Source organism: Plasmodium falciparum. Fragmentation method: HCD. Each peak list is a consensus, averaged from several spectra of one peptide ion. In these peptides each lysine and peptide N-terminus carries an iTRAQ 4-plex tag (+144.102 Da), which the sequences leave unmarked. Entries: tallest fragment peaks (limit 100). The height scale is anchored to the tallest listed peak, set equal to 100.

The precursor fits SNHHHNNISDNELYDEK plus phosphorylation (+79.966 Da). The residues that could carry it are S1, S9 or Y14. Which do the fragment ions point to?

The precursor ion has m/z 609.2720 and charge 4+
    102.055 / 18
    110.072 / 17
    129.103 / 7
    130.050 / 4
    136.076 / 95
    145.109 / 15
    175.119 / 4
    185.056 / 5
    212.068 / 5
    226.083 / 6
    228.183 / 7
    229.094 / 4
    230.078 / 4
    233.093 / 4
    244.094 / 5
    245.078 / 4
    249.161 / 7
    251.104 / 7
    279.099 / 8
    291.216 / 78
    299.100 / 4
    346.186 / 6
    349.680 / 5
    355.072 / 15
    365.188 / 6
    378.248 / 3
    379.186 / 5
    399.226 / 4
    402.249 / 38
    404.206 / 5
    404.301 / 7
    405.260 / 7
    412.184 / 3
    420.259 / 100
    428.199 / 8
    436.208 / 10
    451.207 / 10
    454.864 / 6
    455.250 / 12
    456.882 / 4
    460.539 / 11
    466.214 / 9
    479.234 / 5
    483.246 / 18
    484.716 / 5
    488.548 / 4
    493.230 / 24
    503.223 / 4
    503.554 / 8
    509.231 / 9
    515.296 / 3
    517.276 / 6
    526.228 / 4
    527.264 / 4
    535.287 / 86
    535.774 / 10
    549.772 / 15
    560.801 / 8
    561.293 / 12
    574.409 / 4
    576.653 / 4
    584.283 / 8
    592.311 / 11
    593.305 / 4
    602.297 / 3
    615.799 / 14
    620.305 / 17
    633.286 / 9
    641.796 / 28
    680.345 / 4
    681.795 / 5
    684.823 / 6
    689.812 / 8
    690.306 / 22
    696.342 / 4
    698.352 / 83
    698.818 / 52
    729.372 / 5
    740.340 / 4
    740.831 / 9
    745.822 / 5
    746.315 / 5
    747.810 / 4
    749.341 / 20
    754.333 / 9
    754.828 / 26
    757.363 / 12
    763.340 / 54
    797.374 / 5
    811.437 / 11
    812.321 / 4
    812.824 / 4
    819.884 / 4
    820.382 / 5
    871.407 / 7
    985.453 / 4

The ions y4²⁺ at 349.680, y4 at 698.352 and y5 at 811.437 fit S9 and not Y14. S9 fits b3 at 483.246, b7²⁺ at 493.230 and b4 at 620.305; the alternative, S1, fails to. Localized to S9: SNHHHNNIS(ph)DNELYDEK.

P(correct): 99%
Annotated peaks:
102.055,immonium E
110.072,immonium H
136.076,immonium Y
145.109,cleaved tag
226.083,int. NE-H2O
229.094,int. NN
230.078,int. DN
244.094,int. NE
245.078,int. DE
251.104,int. YD-CO
279.099,int. YD
291.216,y1
346.186,b2
349.680,y4²⁺
379.186,b5²⁺
402.249,y2-H2O
412.184,int. HHH
420.259,y2
436.208,b6²⁺
455.250,a3
466.214,b3-NH3
479.234,int. HNNI
483.246,b3
484.716,b7-NH3²⁺
493.230,b7²⁺
517.276,y3-H2O
526.228,int. NHHH
535.287,y3
549.772,b8²⁺
584.283,b9-H3PO4²⁺
592.311,a4
593.305,a4 isotope
602.297,b4-H2O
620.305,b4
641.796,b10-H3PO4²⁺
680.345,y4-H2O
698.352,y4
698.818,b11-H3PO4²⁺
729.372,a5
740.340,b5-NH3
747.810,b11²⁺
757.363,b5
763.340,b12-H3PO4²⁺
811.437,y5
812.321,b12²⁺
812.824,b12²⁺ isotope
819.884,b13-H3PO4²⁺
820.382,b13-H3PO4²⁺ isotope
871.407,b6
985.453,b7